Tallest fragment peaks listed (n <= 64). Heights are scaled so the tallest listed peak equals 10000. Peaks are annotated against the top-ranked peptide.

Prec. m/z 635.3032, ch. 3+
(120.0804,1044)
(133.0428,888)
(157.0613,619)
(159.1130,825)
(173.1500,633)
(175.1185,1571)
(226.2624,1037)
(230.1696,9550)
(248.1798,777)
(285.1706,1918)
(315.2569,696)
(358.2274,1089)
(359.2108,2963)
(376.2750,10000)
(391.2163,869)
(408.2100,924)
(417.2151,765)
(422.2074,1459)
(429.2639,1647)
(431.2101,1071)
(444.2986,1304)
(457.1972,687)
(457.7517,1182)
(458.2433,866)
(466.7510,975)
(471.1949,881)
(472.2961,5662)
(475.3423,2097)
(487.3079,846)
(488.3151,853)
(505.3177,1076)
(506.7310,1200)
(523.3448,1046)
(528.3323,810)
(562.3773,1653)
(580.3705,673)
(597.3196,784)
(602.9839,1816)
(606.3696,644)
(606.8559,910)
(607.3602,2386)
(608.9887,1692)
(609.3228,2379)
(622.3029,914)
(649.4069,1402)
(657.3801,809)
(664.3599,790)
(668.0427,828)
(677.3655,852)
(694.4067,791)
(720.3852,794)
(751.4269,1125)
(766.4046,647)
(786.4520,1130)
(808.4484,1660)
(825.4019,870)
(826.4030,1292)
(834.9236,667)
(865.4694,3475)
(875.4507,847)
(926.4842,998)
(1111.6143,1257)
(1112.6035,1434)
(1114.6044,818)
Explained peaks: 376.28 is y1 | 505.32 is y2 | 606.37 is y3 | 766.40 is y4 | 622.30 is b4 | 487.31 is y2-18 | 133.04 is Imm-C(cam) | 230.17 is intact tag
ID: (tmt)-GM(ox)TSLQC(cam)DC(cam)TEK(tmt) (very likely, 90%)
Mods: a TMT 6/10/11-plex tag on the N-terminus, oxidation on M2, carbamidomethylation on C7, carbamidomethylation on C9 and a TMT 6/10/11-plex tag on K12; Explained intensity: 26%; Bonds covered: 5 of 11; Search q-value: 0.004; Protein: DCN1-like protein 5 (DCUN1D5, Q9BTE7); Position in protein: 109-120; Protein's organism: Homo sapiens

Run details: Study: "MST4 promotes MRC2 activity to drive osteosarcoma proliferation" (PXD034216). Species: Homo sapiens. Recorded for this sample: strain: SaOS-2; material: osteosarcoma cells; tmt mix: MST4 overexpression and empty vector control, three replicates each. Digestion of the proteins employed trypsin. Precursors were fragmented using HCD; instrument: Orbitrap Fusion.